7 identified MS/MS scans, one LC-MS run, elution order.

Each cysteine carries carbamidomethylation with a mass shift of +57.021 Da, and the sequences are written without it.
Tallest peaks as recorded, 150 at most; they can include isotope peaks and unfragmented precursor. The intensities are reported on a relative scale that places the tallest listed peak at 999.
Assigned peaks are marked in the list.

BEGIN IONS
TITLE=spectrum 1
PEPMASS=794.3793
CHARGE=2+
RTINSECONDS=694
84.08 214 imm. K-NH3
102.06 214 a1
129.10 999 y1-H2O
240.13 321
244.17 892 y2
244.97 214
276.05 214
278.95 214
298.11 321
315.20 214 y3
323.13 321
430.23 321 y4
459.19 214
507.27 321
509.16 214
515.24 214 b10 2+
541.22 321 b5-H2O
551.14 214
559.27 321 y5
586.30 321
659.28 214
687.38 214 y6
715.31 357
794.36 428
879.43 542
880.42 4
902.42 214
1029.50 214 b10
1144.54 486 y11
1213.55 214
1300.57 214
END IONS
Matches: {"EGEKDAEAAKEDAPK": "90%"}
Precursor error: +1.0 ppm

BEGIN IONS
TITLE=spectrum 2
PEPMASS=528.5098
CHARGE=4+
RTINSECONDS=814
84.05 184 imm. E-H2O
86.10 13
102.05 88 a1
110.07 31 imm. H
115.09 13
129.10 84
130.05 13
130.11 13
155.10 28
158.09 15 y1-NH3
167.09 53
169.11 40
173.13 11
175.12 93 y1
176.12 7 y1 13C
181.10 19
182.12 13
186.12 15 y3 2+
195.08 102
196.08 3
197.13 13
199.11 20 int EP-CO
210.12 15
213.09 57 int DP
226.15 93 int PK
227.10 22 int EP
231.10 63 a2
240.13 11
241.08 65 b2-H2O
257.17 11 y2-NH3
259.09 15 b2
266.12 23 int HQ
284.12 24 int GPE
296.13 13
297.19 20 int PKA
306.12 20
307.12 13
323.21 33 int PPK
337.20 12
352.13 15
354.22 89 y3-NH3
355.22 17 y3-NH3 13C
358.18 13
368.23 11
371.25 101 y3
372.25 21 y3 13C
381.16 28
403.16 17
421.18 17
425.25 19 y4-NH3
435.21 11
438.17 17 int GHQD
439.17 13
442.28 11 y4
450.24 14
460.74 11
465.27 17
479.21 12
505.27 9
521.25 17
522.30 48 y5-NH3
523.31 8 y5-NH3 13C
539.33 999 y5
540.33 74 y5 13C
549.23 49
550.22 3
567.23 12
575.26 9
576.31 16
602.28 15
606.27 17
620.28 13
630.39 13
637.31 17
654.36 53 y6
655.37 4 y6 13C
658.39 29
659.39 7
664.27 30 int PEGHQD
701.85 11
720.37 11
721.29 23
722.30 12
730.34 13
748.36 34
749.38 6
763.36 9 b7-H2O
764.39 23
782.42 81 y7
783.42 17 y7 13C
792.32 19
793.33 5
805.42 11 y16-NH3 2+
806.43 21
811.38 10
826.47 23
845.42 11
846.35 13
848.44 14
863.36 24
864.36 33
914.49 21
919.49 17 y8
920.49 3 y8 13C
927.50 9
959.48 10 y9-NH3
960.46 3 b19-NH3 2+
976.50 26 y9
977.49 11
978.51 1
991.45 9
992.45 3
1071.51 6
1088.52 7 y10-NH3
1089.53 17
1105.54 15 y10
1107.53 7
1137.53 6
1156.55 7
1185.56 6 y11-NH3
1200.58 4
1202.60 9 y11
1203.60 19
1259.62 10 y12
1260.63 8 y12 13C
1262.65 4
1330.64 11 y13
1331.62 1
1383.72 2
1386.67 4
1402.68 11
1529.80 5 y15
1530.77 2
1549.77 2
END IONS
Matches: {"EEEPPKAAGPEGHQDPAPVR": "99%"}
Precursor error: +1.0 ppm

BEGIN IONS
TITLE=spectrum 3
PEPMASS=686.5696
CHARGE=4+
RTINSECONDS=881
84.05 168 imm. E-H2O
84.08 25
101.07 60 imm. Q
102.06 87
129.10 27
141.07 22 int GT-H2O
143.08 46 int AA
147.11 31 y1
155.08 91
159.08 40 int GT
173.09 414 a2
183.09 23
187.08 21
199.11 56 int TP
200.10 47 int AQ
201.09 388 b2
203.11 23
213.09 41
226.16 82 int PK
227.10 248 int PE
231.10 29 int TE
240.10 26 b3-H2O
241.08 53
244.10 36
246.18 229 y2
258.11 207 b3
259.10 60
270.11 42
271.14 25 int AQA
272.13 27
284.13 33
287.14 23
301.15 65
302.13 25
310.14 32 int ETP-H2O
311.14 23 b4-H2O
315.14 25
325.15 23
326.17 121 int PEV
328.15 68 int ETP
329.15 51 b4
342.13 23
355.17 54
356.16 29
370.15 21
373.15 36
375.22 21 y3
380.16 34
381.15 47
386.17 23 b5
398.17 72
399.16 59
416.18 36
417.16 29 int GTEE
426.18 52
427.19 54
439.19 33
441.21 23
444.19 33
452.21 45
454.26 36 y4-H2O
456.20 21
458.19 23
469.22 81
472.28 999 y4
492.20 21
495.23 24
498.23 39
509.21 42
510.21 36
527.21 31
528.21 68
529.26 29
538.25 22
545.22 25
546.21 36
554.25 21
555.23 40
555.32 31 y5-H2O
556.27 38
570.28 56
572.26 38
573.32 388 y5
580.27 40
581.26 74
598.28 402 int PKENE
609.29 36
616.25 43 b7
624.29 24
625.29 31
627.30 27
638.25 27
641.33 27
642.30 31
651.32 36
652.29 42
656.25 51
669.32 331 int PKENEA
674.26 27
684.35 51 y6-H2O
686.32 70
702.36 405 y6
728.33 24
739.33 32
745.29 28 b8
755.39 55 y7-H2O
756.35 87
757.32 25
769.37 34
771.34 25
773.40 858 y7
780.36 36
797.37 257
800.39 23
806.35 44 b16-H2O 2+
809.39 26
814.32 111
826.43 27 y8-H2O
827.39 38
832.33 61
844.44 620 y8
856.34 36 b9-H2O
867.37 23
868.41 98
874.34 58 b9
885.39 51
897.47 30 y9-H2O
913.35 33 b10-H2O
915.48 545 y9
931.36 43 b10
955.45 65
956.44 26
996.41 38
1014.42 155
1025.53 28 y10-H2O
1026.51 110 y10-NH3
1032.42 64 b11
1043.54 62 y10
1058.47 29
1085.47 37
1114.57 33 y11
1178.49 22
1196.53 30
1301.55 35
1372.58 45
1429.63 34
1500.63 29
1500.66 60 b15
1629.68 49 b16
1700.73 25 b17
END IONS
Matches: {"AEGAGTEEEGTPKENEAQAAAETPEVK": "99%"}
Precursor error: +0.9 ppm

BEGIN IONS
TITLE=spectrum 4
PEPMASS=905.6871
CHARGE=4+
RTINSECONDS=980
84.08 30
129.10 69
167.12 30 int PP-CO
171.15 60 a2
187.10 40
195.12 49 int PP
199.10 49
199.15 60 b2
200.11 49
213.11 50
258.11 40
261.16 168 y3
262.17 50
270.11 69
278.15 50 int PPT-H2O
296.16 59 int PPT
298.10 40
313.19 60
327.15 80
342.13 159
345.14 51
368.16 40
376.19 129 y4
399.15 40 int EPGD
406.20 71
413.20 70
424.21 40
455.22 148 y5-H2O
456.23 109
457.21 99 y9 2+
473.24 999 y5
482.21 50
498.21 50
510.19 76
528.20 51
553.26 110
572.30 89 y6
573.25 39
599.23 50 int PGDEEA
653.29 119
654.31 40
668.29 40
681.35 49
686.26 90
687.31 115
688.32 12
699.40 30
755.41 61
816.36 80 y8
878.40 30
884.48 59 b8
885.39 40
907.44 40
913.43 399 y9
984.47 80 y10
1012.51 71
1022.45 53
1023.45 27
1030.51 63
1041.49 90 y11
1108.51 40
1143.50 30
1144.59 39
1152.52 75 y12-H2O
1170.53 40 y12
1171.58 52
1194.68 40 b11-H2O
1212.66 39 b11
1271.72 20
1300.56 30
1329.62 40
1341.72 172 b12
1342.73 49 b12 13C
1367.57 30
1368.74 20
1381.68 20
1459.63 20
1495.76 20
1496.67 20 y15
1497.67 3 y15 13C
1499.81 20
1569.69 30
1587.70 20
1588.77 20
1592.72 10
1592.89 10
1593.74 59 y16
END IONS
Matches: {"VVIKEEGESKLEPGDEEASPPTQEGAPEDVPDGGK": "90%"}
Precursor error: +3.6 ppm

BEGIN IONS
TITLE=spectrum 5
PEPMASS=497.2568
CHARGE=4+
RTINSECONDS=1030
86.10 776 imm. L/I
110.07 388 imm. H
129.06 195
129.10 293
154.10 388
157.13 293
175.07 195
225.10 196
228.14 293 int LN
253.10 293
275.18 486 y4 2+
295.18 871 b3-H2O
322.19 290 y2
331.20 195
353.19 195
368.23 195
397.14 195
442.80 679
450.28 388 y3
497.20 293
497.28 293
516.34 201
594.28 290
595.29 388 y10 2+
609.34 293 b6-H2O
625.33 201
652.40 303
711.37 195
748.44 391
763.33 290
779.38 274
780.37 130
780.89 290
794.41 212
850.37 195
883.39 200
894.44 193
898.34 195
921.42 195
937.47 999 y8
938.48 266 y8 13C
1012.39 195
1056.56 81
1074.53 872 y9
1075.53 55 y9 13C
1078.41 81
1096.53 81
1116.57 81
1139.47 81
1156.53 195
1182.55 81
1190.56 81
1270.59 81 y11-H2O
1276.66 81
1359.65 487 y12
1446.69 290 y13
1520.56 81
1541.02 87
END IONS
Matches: {"QALLNSAVDHGSDEVKFR": "90%"}
Precursor error: +0.7 ppm

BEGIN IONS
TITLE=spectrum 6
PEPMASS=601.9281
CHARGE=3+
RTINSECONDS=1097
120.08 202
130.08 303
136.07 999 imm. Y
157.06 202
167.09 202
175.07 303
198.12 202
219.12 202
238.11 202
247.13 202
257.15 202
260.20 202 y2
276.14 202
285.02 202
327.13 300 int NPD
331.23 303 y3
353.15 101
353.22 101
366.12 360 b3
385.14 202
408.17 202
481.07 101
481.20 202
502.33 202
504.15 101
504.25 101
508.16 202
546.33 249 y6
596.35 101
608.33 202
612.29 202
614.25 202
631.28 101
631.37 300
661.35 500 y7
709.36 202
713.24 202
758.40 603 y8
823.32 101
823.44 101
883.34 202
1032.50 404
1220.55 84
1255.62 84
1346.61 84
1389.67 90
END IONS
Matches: {"SDYMFQCNPDGSAALK": "90%"}
Precursor error: +1.2 ppm

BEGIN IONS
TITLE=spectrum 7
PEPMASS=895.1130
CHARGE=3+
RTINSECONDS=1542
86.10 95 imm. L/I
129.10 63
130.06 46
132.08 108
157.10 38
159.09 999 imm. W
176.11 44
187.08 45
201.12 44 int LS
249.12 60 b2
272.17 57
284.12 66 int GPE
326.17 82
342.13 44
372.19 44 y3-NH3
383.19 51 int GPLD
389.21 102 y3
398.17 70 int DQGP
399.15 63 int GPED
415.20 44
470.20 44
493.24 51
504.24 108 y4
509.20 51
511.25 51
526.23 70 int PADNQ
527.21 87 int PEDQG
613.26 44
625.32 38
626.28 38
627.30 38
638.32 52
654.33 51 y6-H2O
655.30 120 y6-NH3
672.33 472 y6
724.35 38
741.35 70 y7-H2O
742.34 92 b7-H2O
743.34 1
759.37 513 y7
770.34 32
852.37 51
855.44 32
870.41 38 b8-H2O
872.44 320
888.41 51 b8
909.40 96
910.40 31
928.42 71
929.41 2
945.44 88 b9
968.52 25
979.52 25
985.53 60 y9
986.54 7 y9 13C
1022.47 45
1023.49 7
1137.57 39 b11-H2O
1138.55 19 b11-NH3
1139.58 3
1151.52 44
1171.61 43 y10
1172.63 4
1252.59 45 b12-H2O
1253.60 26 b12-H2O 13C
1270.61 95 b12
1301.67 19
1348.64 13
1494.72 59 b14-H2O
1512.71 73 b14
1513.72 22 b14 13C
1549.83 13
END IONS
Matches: {"FTLGPEDQGPLDIEWLLSPADNQK": "90%"}
Precursor error: -0.2 ppm

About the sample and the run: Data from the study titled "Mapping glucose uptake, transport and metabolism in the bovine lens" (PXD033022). Species of origin: Bos taurus. Digestion of the proteins employed trypsin. What were the spectra measured on? TripleTOF 5600.